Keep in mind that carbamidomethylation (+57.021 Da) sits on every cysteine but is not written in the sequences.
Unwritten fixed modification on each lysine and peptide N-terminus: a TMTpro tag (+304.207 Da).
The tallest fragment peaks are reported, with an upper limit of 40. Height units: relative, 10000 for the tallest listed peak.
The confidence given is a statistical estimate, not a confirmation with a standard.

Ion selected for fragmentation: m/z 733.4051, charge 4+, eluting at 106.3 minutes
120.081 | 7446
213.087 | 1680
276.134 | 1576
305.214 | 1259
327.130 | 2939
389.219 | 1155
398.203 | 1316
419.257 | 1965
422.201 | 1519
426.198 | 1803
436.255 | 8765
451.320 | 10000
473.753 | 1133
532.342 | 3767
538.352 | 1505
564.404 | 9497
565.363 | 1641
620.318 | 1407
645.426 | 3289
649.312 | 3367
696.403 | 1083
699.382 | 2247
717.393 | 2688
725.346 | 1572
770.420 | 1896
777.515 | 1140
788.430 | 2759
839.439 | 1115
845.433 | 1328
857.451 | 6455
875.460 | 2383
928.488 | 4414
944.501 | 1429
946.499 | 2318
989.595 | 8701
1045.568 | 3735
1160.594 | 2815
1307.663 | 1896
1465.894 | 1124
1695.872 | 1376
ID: MPPSASAVDFFQLFVPDNVLK, secure
Mods: only the fixed ones | Molecular formula: C125[13C]14H214N26[15N]4O36S | Calculated monoisotopic mass: 2929.5909 Da | Error: +0.1 ppm | Matched intensity: 76% | Bonds covered: 13 of 20 | From protein: PiggyBac transposable element derived 5 (Pgbd5, D3ZSZ4) | Location: 115-135 | Protein's organism: Rattus norvegicus | Precursor neutral mass: 2929.591 Da | Order not fixed by the main ion series: P2-S4, F11-L13, F14-V15, P16-D17, N18-V19
Marked peaks: 451.320 (y1), 564.404 (y2), 436.255 (b1), 989.595 (y6), 120.081 (imm. F), 857.451 (b6-H2O), 928.488 (b7-H2O), 1045.568 (b8), 327.130 (int PDN), 1160.594 (b9), 788.430 (b5), 717.393 (b4), 875.460 (b6), 946.499 (b7), 699.382 (b4-H2O), 770.420 (b5-H2O), 1307.663 (b10), 426.198 (int VPDN), 213.087 (int PD), 276.134 (int FQ), 1695.872 (b13), 305.214 (intact tag), 389.219 (int FQL), 777.515 (y4)

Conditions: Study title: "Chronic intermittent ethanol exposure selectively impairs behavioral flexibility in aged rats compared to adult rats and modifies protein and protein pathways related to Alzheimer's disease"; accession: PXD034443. organism=Rattus norvegicus. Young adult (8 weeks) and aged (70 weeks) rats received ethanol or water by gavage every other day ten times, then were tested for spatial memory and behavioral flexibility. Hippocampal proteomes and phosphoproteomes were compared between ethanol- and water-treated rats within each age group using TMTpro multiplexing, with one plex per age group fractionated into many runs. The sample: material: hippocampus; time: young adult (8 weeks old at start); tmt mix: ethanol gavage and water gavage rats; fraction: 19. The proteins underwent trypsin digestion. The experiment used Q Exactive HF as its mass spectrometer.